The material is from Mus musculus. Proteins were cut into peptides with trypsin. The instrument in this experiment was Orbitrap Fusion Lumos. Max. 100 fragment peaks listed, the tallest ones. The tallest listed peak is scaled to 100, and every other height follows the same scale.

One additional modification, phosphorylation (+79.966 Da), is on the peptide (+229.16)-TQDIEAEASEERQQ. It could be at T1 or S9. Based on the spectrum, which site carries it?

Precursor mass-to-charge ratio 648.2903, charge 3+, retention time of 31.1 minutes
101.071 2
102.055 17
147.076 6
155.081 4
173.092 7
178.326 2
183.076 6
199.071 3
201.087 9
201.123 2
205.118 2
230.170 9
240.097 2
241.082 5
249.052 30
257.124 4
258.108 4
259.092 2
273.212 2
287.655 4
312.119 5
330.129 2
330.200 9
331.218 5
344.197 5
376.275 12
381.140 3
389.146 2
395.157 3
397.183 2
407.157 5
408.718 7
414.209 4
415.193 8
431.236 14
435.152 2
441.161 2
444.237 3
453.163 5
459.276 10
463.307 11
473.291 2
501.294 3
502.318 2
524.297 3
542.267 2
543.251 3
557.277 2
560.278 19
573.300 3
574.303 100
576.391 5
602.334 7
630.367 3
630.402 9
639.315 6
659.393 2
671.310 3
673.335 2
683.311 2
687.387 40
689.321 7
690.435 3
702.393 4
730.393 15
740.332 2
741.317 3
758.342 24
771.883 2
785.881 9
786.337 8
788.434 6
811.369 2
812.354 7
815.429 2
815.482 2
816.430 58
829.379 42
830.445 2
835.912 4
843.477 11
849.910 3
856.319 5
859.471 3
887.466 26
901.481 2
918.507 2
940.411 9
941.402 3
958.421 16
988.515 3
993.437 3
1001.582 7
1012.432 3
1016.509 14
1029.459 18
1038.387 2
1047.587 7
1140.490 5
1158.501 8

Answer: S9 ((+229.16)-TQDIEAEAS(+79.97)EERQQ). Localization to S9 is in line with b3 at 574.303, b4 at 687.387 and b5 at 816.430; localization to T1 is not.

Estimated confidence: 99%
Identified fragments: 101.071 imm. Q, 102.055 imm. E, 147.076 y1, 173.092 internal EA-CO, 183.076 internal EA-H2O, 201.087 internal EA, 230.170 tag ion, 241.082 internal EE-H2O, 257.124 y2-H2O, 258.108 y2-NH3, 259.092 internal EE, 312.119 internal EAE-H2O, 330.129 internal EAE, 331.218 b1, 414.209 y3-NH3, 415.193 y7-H3PO4 2+, 431.236 y3, 459.276 b2, 542.267 y4-H2O, 543.251 y4-NH3, 557.277 b3-NH3, 560.278 y4, 574.303 b3, 659.393 a4, 671.310 y5-H2O, 687.387 b4, 689.321 y5, 758.342 y6-H3PO4, 785.881 b12-H3PO4 2+, 788.434 a5, 816.430 b5, 829.379 y7-H3PO4, 849.910 b13-H3PO4 2+, 856.319 y6, 859.471 a6, 887.466 b6, 958.421 y8-H3PO4, 988.515 a7, 1016.509 b7, 1029.459 y9-H3PO4, 1038.387 y8-H2O, 1158.501 y10-H3PO4